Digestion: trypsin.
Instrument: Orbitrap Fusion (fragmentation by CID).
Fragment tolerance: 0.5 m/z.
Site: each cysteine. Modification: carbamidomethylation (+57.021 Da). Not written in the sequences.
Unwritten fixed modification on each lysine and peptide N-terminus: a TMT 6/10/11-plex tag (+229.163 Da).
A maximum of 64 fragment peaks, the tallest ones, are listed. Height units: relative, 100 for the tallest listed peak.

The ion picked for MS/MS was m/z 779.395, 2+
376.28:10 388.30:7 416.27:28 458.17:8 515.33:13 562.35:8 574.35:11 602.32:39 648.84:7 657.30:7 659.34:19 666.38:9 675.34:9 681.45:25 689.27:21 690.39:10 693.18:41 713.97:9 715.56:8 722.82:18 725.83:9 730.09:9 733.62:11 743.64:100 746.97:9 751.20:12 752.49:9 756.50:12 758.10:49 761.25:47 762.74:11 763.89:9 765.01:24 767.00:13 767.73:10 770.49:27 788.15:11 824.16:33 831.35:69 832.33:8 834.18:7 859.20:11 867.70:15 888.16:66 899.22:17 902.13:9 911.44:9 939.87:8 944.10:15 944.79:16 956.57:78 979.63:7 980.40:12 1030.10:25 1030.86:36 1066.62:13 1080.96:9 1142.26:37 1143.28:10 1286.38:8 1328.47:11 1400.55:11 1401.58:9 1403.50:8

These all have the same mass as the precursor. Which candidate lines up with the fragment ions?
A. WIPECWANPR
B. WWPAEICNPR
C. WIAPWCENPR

It's B: WWPAEICNPR. Matches (b and y ions) = 4 for A, 10 for B and 5 for C.

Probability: 0.99
Marked peaks: 659.34 [y5], 788.15 [y6], 859.20 [y7], 956.57 [y8], 1142.26 [y9], 416.27 [b1], 602.32 [b2], 681.45 [b3-H2O], 752.49 [b4-H2O], 388.30 [a1], 574.35 [a2], 1143.28 [y9 13C]